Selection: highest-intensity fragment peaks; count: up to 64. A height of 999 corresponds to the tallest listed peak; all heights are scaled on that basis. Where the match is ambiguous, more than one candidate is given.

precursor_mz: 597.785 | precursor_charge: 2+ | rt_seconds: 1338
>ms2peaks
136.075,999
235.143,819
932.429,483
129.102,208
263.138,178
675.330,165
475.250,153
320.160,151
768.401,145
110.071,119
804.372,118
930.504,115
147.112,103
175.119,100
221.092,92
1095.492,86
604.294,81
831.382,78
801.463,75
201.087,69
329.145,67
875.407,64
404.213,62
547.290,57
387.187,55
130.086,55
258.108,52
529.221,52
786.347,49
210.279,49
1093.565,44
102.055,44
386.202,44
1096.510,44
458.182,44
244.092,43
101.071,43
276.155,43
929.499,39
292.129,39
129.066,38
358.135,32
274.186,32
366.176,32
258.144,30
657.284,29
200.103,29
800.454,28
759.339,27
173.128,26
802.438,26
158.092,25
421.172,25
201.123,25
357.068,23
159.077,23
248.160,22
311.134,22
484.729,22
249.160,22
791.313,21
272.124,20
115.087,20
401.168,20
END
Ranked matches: no confident match

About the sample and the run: Peptides were produced with trypsin as the protease. These spectra were measured on Q Exactive HF.